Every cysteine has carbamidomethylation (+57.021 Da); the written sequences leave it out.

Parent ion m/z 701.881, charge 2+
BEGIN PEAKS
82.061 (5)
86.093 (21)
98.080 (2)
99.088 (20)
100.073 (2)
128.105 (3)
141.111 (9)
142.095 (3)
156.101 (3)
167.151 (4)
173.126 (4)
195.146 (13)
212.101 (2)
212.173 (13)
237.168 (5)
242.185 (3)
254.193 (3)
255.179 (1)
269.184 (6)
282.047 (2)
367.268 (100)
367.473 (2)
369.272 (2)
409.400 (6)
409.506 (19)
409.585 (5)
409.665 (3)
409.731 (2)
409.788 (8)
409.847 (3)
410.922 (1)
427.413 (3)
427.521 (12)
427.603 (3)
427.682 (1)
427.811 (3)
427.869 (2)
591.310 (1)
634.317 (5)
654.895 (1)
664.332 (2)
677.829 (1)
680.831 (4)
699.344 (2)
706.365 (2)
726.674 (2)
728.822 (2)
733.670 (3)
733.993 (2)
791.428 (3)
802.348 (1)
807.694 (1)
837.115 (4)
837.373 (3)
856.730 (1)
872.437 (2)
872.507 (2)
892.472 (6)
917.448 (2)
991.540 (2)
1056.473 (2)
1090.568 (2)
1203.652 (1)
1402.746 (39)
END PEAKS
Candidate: LSPNVTSISEISR
ID confidence: 0.90
Lower-ranked matches: -
PTMs: none
Formula: C59H103N17O22
Calculated monoisotopic mass: 1401.7464 Da
Order not shown by the fragments: L1-N4, S7-I8, S9-R13
Peak assignments: a2 at 173.126; y5 at 591.310; y7 at 791.428; y8 at 892.472; y9 at 991.540; parent at 1402.746

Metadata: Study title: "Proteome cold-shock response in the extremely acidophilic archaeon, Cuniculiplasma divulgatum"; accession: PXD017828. The sample comes from Cuniculiplasma divulgatum. Sample details: strain: S5 (JCM 30642T); material: cells; medium: modified DSMZ medium 88. Enzyme: trypsin.